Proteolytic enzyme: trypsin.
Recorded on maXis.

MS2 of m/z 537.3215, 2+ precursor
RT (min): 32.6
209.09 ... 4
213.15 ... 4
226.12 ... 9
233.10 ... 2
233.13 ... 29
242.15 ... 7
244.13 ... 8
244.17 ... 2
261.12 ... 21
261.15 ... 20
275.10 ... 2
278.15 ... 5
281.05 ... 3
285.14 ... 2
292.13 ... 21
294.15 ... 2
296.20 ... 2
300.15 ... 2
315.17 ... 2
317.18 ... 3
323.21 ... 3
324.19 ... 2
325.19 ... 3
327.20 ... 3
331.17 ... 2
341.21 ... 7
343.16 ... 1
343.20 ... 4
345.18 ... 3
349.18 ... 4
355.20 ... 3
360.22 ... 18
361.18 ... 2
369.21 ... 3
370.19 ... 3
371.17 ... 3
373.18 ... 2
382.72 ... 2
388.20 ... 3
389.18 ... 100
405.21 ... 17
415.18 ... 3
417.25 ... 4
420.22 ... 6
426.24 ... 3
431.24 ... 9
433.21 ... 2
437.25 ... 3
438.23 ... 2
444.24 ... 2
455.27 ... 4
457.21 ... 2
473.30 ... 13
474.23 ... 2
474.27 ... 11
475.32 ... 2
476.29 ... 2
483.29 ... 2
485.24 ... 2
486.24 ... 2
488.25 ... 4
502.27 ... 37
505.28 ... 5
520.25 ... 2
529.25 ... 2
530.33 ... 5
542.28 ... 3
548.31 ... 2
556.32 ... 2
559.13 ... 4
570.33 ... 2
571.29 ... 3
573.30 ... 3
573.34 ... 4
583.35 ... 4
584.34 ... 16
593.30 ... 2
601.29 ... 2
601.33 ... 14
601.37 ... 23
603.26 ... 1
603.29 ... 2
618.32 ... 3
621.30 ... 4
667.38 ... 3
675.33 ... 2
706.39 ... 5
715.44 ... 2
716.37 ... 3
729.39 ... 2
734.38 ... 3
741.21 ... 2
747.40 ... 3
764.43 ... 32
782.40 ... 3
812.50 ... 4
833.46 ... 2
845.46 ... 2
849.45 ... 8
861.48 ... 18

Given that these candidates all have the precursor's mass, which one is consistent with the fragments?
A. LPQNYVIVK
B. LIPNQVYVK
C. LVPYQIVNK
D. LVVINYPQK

LVPYQIVNK (C).

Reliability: very high
Fragment annotation:
* 244.13 = y2-NH3
* 261.15 = y2
* 327.20 = internal IVN
* 343.20 = y3-NH3
* 360.22 = y3
* 382.72 = y6++
* 389.18 = internal PYQ
* 405.21 = internal YQI
* 431.24 = y7++
* 455.27 = b4-H2O
* 473.30 = y4
* 488.25 = internal VPYQ
* 502.27 = internal PYQI
* 573.34 = a5
* 584.34 = y5-NH3
* 601.33 = b5
* 601.37 = y5
* 747.40 = y6-NH3
* 764.43 = y6
* 861.48 = y7